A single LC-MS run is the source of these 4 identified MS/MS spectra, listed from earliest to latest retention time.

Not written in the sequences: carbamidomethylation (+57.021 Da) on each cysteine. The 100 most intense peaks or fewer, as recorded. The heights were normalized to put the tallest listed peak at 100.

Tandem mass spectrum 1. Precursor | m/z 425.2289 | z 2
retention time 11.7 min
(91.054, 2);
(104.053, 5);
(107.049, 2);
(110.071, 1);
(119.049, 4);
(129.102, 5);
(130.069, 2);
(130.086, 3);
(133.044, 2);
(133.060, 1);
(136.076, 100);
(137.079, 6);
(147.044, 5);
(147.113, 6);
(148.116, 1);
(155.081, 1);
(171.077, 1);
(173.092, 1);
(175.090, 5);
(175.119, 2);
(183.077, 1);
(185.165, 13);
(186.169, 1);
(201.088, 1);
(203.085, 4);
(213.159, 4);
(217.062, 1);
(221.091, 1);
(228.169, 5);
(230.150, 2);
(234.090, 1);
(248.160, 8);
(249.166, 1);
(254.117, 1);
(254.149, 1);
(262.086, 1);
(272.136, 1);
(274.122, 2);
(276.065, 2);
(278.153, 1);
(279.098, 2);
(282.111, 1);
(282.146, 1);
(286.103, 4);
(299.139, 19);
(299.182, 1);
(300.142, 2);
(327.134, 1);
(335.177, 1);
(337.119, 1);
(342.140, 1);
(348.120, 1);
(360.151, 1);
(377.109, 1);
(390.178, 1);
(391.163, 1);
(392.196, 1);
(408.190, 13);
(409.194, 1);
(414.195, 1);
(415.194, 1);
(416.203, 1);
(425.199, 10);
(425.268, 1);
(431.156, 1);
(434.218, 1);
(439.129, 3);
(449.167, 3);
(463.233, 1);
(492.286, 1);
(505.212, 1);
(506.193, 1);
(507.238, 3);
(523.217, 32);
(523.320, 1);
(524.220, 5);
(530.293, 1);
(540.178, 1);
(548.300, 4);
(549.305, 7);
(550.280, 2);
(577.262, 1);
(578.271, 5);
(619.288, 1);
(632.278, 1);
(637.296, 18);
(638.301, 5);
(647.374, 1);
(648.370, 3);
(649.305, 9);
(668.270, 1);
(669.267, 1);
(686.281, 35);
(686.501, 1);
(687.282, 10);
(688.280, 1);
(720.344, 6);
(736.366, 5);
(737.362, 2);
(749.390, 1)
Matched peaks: 147.113 = y1 +K, 278.153 = y2 +M, 335.177 = y3 +G, 392.196 = y4 +G, 463.233 = y5 +A, 637.296 = y7 +SS, 736.366 = y8 +V, 213.159 = b2 +IV, 129.102 = y1-H2O, 130.086 = y1-NH3, 619.288 = y7-H2O, 185.165 = a2, 104.053 = Imm-M, 148.116 = y1 iso1, 186.169 = a2 iso1, 638.301 = y7 iso1
Ranked matches:
  IVSSAGGMK	fairly confident, 90%
PTMs: none | Precursor mass error: +0.8 ppm | Protein's organism: Equus caballus | Order taken from the database: none
Another precursor seems to contribute: MAAASMNR, 2+, precursor 426.20. Ions: 175.119 = y1, 203.085 = b2, 274.122 = b3, 507.238 = y4, 578.271 = y5, 649.305 = y6, 720.344 = y7

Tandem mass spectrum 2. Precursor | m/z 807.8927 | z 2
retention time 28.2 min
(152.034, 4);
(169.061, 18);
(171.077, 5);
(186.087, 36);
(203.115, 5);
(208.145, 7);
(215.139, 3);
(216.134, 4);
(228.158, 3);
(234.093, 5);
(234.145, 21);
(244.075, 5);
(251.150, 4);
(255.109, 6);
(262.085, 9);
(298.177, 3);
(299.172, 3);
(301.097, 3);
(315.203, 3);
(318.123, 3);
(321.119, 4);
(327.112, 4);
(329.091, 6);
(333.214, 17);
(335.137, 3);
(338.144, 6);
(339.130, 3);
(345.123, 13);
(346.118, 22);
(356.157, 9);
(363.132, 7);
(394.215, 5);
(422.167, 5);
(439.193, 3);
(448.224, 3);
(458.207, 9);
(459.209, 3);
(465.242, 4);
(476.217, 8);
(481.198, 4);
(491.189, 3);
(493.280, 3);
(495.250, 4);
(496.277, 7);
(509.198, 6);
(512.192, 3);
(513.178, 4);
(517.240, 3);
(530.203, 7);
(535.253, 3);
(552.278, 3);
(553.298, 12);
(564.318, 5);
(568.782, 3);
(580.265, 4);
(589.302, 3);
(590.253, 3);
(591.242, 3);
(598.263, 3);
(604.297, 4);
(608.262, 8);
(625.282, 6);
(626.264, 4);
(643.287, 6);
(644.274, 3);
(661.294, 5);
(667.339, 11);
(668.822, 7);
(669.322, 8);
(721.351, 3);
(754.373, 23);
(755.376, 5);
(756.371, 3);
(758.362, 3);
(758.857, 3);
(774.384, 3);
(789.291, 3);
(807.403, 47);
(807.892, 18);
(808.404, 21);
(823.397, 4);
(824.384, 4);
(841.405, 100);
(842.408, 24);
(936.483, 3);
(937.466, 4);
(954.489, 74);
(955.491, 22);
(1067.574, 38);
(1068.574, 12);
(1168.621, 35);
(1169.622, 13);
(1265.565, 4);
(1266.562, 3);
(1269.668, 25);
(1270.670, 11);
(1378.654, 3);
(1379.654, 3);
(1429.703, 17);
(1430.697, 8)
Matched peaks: 234.145 = y2 +SK, 333.214 = y3 +V, 496.277 = y4 +Y, 553.298 = y5 +G, 667.339 = y6 +N, 754.373 = y7 +S, 841.405 = y8 +S, 954.489 = y9 +I, 1067.574 = y10 +L, 1168.621 = y11 +T, 1269.668 = y12 +T, 1429.703 = y13 +C, 186.087 = b2 +GQ, 346.118 = b3 +C, 661.294 = b6 +TTL, 774.384 = b7 +I, 216.134 = y2-H2O, 315.203 = y3-H2O, 823.397 = y8-H2O, 824.384 = y8-NH3, 936.483 = y9-H2O, 937.466 = y9-NH3, 169.061 = b2-NH3, 329.091 = b3-NH3, 530.203 = b5-H2O, 643.287 = b6-H2O, 644.274 = b6-NH3, 318.123 = a3, 807.892 = parent++, 215.139 = int. TL, 234.093 = int. CT-CO, 244.075 = int. CT-H2O, 262.085 = int. CT, 335.137 = int. NGY, 345.123 = int. CTT-H2O, 363.132 = int. CTT, 422.167 = int. SNGY, 476.217 = int. CTTL, 491.189 = int. QCTT, 755.376 = y7 iso1, 842.408 = y8 iso1, 955.491 = y9 iso1, 1068.574 = y10 iso1, 1169.622 = y11 iso1, 1270.670 = y12 iso1, 1430.697 = y13 iso1
Ranked matches:
  GQCTTLISSNGYVSK	confident, 99%
PTMs: only the fixed ones | Precursor mass error: -0.7 ppm | Protein's organism: Equus caballus | Order taken from the database: G1-Q2, S14-K15

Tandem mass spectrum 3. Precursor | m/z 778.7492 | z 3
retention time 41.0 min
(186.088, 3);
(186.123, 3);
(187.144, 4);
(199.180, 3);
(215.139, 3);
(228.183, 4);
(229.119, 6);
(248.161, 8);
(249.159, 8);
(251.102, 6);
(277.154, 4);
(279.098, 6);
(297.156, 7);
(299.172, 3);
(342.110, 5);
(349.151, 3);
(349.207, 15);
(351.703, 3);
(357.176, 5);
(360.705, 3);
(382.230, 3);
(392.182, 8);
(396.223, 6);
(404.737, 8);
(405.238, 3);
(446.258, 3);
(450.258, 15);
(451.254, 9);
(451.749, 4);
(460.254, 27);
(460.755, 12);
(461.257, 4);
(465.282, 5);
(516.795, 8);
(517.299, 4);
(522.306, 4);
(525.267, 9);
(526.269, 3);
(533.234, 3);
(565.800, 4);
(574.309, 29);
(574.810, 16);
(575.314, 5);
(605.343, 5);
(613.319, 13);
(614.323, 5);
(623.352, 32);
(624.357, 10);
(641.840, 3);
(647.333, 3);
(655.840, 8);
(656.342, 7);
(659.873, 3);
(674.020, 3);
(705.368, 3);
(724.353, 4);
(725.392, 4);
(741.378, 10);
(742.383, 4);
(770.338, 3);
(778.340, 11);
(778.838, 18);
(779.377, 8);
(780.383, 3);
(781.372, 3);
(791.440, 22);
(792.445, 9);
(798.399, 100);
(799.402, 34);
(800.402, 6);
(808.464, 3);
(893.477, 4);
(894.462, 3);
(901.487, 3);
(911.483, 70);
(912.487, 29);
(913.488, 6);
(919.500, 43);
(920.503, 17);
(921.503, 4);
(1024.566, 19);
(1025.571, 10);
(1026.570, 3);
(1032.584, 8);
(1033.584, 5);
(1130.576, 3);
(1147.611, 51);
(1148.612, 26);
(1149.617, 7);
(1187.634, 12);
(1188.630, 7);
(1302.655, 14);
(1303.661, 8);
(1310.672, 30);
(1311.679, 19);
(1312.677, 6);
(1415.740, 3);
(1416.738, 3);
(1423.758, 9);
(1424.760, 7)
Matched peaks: 248.161 = y2 +TK, 349.207 = y3 +T, 450.258 = y4 +T, 613.319 = y5 +Y, 741.378 = y6 +Q, 798.399 = y7 +G, 911.483 = y8 +L, 1024.566 = y9 +I, 1187.634 = y10 +Y, 1302.655 = y11 +D, 1415.740 = y12 +I, 215.139 = b2 +TL, 465.282 = b4 +LH, 522.306 = b5 +G, 623.352 = b6 +T, 360.705 = b7++ +P, 791.440 = b8 +A, 396.223 = b8++, 919.500 = b9 +Q, 460.254 = b9++, 1032.584 = b10 +I, 516.795 = b10++, 1147.611 = b11 +D, 574.309 = b11++, 1310.672 = b12 +Y, 655.840 = b12++, 1423.758 = b13 +I, 724.353 = y6-NH3, 781.372 = y7-NH3, 893.477 = y8-H2O, 894.462 = y8-NH3, 605.343 = b6-H2O, 351.703 = b7-H2O++, 901.487 = b9-H2O, 1130.576 = b11-NH3, 565.800 = b11-NH3++, 647.333 = b12-NH3++, 187.144 = a2, 186.088 = int. GQ, 229.119 = int. ID, 249.159 = int. YI-CO, 251.102 = int. DY-CO, 277.154 = int. YI, 279.098 = int. DY, 297.156 = int. PAQ, 299.172 = int. LGQ, 349.151 = int. GQY, 357.176 = int. QID, 392.182 = int. IDY, 525.267 = int. PAQID, 460.755 = b9++ iso1, 461.257 = b9++ iso2, 517.299 = b10++ iso1, 526.269 = int. PAQID iso1, 574.810 = b11++ iso1, 575.314 = b11++ iso2, 614.323 = y5 iso1, 624.357 = b6 iso1, 656.342 = b12++ iso1, 742.383 = y6 iso1, 792.445 = b8 iso1, 799.402 = y7 iso1, 800.402 = y7 iso2, 912.487 = y8 iso1, 913.488 = y8 iso2, 920.503 = b9 iso1, 921.503 = b9 iso2, 1025.571 = y9 iso1, 1026.570 = y9 iso2, 1033.584 = b10 iso1, 1148.612 = b11 iso1, 1149.617 = b11 iso2, 1188.630 = y10 iso1, 1303.661 = y11 iso1, 1311.679 = b12 iso1, 1312.677 = b12 iso2, 1416.738 = y12 iso1, 1424.760 = b13 iso1
Ranked matches:
  TLLHGTPAQIDYILGQYTTTK	confident, 99%
PTMs: none | Precursor mass error: -0.4 ppm | Protein's organism: Equus caballus | Order taken from the database: T1-L2, L3-H4, T20-K21

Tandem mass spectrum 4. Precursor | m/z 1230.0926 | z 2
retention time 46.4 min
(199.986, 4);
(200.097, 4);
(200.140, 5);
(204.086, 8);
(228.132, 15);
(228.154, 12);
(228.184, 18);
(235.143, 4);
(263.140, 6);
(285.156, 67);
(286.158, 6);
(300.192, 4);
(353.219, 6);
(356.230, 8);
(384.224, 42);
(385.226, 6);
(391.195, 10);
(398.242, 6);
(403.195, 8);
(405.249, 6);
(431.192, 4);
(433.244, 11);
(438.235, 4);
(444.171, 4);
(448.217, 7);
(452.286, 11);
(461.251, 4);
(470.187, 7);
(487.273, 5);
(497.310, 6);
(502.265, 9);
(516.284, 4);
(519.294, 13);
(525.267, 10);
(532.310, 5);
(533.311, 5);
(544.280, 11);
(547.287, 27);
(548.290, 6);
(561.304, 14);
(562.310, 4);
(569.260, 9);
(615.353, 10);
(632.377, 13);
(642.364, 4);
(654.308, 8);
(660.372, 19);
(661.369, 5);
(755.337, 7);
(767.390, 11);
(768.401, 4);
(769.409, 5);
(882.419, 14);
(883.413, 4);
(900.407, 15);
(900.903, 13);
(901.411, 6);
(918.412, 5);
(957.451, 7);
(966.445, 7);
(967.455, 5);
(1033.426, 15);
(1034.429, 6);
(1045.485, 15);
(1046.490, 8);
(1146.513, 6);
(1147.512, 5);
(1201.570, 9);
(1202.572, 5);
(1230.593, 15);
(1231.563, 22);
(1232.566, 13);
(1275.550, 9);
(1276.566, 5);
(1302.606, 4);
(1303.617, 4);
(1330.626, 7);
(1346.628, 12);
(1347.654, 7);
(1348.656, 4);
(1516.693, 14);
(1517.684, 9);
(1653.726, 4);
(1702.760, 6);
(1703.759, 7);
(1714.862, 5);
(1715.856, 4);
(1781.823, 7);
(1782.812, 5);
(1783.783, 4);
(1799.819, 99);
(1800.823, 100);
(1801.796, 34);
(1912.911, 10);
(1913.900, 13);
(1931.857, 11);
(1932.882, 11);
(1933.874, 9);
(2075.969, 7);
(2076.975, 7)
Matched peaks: 438.235 = y3 +YQK, 525.267 = y4 +S, 654.308 = y5 +E, 767.390 = y6 +I, 882.419 = y7 +D, 1045.485 = y8 +Y, 1330.626 = y10 +VW, 1516.693 = y12 +GE, 1702.760 = y14 +GE, 1799.819 = y15 +P, 900.407 = y15++, 1912.911 = y16 +L, 2075.969 = y17 +Y, 1201.570 = y20++ +VQV, 285.156 = b3 +GVQ, 384.224 = b4 +V, 547.287 = b5 +Y, 660.372 = b6 +L, 642.364 = b6-H2O, 356.230 = a4, 519.294 = a5, 632.377 = a6, 235.143 = int. VY-CO, 263.140 = int. VY, 391.195 = int. QVY, 470.187 = int. PGEGE, 569.260 = int. PGEGEV, 286.158 = b3 iso1, 385.226 = b4 iso1, 548.290 = b5 iso1, 768.401 = y6 iso1, 900.903 = y15++ iso1, 901.411 = y15++ iso2, 1046.490 = y8 iso1, 1517.684 = y12 iso1, 1703.759 = y14 iso1, 1800.823 = y15 iso1, 1913.900 = y16 iso1, 2076.975 = y17 iso1
Ranked matches:
  GVQVYLPGEGEVWYDIESYQK	confident, 99%
PTMs: none | Precursor mass error: +0.6 ppm | Protein's organism: Equus caballus | Order taken from the database: V2-Q3, G8-E9, G10-E11, V12-W13, Y19-K21

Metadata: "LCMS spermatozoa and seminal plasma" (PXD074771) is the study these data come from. Organism(s): Equus caballus. The digest was prepared with trypsin. Acquisition: HCD on Q Exactive HF.